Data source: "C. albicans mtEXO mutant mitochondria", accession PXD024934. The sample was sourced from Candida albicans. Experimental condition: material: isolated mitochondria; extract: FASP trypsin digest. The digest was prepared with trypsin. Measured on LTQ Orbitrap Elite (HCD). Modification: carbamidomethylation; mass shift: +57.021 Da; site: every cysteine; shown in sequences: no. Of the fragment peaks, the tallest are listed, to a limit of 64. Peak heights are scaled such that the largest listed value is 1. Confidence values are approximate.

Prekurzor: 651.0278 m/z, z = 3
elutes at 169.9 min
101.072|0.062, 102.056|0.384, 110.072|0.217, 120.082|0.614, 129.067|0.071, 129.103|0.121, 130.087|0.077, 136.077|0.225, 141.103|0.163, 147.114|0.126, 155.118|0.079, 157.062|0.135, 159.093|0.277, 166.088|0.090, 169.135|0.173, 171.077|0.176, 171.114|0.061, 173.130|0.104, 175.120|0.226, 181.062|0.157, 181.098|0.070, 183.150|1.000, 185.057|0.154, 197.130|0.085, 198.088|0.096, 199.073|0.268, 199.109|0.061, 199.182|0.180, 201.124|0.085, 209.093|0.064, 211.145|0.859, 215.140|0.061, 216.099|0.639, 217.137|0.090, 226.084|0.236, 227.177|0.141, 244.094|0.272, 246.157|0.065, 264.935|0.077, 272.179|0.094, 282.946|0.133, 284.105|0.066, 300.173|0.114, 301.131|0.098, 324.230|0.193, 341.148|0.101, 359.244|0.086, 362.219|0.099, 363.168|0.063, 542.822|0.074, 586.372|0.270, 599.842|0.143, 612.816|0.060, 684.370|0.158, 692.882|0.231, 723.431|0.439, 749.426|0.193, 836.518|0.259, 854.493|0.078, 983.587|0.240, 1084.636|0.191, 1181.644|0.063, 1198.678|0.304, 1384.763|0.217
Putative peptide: NEPIIWNTFIHNLLAR
Probability: 99%
Also possible: none close
Modifications: none
Elemental formula: C91H139N25O23
Monoisotopic mass: 1950.0476 Da
Explained intensity: 73%
Bond coverage: 13 of 15
Species: Candida albicans
Residues whose order the peaks leave open: N1-E2, N12-L13
Annotation:
imm. E 102.06
imm. H 110.07
imm. F 120.08
imm. W 159.09
y1 175.12
internal PI-CO 183.15
internal II-CO 199.18
internal PI 211.15
a2 216.10
b2-H2O 226.08
internal II 227.18
b2 244.09
y2 246.16
internal IW-CO 272.18
internal IW 300.17
internal WN 301.13
internal PII 324.23
b3 341.15
y3 359.24
y6^2 362.22
internal NTF 363.17
y9^2 542.82
y5 586.37
y10^2 599.84
y11-NH3^2 684.37
y11^2 692.88
y6 723.43
y12^2 749.43
y7 836.52
y14^2 854.49
y8 983.59
y9 1084.64
y10-NH3 1181.64
y10 1198.68
y11 1384.76